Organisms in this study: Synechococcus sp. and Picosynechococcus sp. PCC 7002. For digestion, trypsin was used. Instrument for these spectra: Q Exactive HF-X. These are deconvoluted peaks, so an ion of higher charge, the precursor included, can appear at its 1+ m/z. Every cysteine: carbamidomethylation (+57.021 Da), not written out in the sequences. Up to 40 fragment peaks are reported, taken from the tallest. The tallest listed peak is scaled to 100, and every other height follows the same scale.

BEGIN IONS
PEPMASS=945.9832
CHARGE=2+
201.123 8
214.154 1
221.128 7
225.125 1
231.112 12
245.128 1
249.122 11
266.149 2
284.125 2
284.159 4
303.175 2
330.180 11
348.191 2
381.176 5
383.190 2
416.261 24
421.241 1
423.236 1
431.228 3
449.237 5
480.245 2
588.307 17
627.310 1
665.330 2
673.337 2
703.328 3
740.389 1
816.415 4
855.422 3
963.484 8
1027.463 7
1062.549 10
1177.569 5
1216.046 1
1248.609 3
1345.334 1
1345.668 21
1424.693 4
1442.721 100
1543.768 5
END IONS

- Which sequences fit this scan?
  FTVTPPADVFIDGDQRL (0.99)

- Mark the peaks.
  201.12 int TV | 221.13 a(2) | 231.11 b(2)-18 | 249.12 b(2) | 266.15 int PPA | 284.13 int PAD | 330.18 b(3)-18 | 348.19 b(3) | 381.18 int PPAD | 383.19 int PADV | 416.26 y(3) | 421.24 a(4) | 431.23 b(4)-18 | 449.24 b(4) | 480.25 int PPADV | 588.31 y(5) | 627.31 int PPADVF | 673.34 y(12)^2+ | 703.33 y(6) | 816.42 y(7) | 963.48 y(8) | 1062.55 y(9) | 1177.57 y(10) | 1248.61 y(11) | 1345.67 y(12) | 1442.72 y(13) | 1543.77 y(14)

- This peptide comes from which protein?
  Photosystem II extrinsic protein U (psbU, P74765, Picosynechococcus sp.), residues 117 to 133.

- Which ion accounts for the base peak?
  The ion observed at m/z 1442.721 is y(13). It represents the last 13 residues (PPADVFIDGDQRL), charge 1+.

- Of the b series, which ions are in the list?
  b2, b3 and b4.